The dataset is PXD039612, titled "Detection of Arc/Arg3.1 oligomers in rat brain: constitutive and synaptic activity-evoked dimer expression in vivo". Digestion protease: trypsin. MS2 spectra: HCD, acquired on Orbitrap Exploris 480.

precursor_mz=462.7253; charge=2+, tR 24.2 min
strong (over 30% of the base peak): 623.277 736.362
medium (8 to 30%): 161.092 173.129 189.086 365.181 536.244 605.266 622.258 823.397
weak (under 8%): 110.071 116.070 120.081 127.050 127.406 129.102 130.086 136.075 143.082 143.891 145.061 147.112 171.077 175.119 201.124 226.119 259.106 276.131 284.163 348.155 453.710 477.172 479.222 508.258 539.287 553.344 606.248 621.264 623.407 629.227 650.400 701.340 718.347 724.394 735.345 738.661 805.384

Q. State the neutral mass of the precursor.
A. A neutral mass of 923.436 Da follows from (m/z − 1.00728) × 2.

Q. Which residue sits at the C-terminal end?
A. Lysine, written K.

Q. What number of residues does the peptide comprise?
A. 8 residues in total.

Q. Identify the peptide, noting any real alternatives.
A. TSISGNW[Dioxidation]K
ID confidence: probable

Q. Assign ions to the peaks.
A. internal-SG-H2O = 127.05, y1-H2O = 129.10, y1-NH3 = 130.09, internal-SG = 145.06, y1 = 147.11, a2 = 161.09, b2-H2O = 171.08, internal-SI-CO = 173.13, b2 = 189.09, internal-SI = 201.12, b3-H2O = 284.16, y2-NH3 = 348.16, y2 = 365.18, internal-SGNW[Dioxidation] = 477.17, y3 = 479.22, y4 = 536.24, y5-H2O = 605.27, y5-NH3 = 606.25, y5 = 623.28, y6-H2O = 718.35, y6 = 736.36, y7-H2O = 805.38, y7 = 823.40

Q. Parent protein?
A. Synapsin-2 (Syn2, Q63537), residues 330 to 337; the same sequence is also encoded elsewhere (other genes: 1).

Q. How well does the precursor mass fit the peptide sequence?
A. The mass error is +1.3 ppm, as the calculated m/z is 462.7247.

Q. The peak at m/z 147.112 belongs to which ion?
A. m/z 147.112 = y1; the last residue (K), charge 1+.

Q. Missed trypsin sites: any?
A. None.